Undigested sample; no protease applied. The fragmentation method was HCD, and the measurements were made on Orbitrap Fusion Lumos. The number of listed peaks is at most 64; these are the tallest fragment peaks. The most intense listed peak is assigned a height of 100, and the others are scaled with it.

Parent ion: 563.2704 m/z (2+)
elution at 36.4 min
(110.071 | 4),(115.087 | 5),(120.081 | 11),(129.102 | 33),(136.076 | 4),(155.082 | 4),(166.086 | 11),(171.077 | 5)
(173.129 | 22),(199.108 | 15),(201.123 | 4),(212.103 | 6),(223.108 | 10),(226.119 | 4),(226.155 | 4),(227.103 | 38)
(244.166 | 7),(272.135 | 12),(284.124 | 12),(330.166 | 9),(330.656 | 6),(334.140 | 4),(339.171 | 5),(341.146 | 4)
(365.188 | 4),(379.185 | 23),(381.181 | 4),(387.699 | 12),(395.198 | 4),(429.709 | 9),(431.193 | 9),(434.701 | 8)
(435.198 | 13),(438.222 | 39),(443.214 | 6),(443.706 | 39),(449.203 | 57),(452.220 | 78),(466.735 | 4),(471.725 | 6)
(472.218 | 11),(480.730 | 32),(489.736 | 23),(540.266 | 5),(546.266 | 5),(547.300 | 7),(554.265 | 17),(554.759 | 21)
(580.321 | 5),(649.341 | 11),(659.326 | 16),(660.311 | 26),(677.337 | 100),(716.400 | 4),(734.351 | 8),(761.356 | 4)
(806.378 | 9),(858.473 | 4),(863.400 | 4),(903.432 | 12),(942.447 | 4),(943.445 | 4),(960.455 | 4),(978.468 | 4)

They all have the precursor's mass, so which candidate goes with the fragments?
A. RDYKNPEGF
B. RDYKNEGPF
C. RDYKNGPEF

Candidate A. b and y ions matched: 12 for A, 10 for B and 9 for C.

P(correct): 99%
Ion assignments: y(1) at 166.086, y(2) at 223.108, y(4) at 449.203, b(2) at 272.135, b(3) at 435.198, b(5) at 677.337, b(5)^2 at 339.171, b(6)^2 at 387.699, b(7) at 903.432, b(7)^2 at 452.220, b(8) at 960.455, b(8)^2 at 480.730, y(3)-H2O at 334.140, y(4)-H2O at 431.193, b(4)-NH3 at 546.266, b(5)-H2O at 659.326, b(5)-NH3 at 660.311, b(5)-H2O^2 at 330.166, b(5)-NH3^2 at 330.656, b(6)-NH3^2 at 379.185, b(7)-H2O^2 at 443.214, b(7)-NH3^2 at 443.706, b(8)-H2O at 942.447, b(8)-H2O^2 at 471.725, b(8)-NH3^2 at 472.218, a(5) at 649.341, precursor-H2O^2 at 554.265, precursor-NH3^2 at 554.759, internal-PE-CO at 199.108, internal-NP at 212.103, internal-PE at 227.103, internal-PEG at 284.124, internal-NPE at 341.146, F immonium at 120.081, Y immonium at 136.076, b(8)-H2O M+1 at 943.445